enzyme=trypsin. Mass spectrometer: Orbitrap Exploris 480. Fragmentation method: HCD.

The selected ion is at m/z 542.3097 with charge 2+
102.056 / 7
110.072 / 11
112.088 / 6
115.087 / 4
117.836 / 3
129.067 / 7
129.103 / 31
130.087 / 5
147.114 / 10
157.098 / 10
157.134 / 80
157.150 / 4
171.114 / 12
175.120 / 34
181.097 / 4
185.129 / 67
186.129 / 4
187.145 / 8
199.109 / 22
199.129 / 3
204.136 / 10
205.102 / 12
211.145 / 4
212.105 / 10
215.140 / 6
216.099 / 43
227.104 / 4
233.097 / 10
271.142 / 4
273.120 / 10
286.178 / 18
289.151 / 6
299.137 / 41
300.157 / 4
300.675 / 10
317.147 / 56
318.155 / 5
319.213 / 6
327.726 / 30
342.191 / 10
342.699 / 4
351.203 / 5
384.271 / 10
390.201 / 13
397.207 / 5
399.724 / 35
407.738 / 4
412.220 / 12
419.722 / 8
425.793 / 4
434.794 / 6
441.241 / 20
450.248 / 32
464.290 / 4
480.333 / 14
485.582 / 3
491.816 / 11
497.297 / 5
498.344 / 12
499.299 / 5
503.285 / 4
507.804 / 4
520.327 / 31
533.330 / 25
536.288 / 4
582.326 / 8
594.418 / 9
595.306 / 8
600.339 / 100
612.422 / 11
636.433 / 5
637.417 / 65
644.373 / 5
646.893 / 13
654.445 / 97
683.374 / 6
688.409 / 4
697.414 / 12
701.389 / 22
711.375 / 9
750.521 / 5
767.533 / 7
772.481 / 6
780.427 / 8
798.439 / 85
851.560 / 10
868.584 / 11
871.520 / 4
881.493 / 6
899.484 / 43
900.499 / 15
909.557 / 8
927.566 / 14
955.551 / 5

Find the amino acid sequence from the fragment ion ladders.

Precursor m/z 542.3097, charge 2+, neutral mass 1082.605 Da.

y ladder, read from the C-terminal end, beginning with water plus a proton (19.018):
y1 147.114: +128.096 = K
y2 204.136: +57.022 = G
y? 390.201: +186.065 = tentatively W, or A + D, or E + G, order unknown
y? 503.285: +113.084 = L/I
y? 600.339: +97.054 = P
y? 701.389: +101.050 = T
y? 798.439: +97.050 = P
y? 899.484: +101.045 = T
Step from the last y ion to MH+: 184.13 = tentatively A + L/I, order unknown

Series: b; read from: N-terminus; start: a proton (1.007):
b2 185.129: +184.122 = tentatively A + L/I, order unknown
b3 286.178: +101.049 = T

Partial sequence: <184.122>TPTPL<186.065>GK. L stands for leucine or isoleucine, which have the same mass.

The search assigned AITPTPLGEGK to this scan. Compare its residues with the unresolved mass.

184.122 Da is AI, whose residues add up to 184.121.
186.065 Da is GE, whose residues add up to 186.064.
Calculated mass 1082.597 Da; observed 1082.605 Da.

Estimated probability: 0.99
Ion assignments: y6 = 600.339, y8 = 798.439, a2 = 157.134, b2 = 185.129, y9 = 899.484, y8^2+ = 399.724, y9^2+ = 450.248, y1-H2O = 129.103, y7 = 701.389, y9-H2O^2+ = 441.241, b3 = 286.178, y4 = 390.201, y6^2+ = 300.675, y2 = 204.136, y1 = 147.114, y7-H2O^2+ = 342.191, y8-H2O = 780.427, y6-H2O = 582.326, imm. E = 102.056, y7-H2O = 683.374, y1-NH3 = 130.087, internal-TPTP = 397.207, y5 = 503.285, internal-TPT = 300.157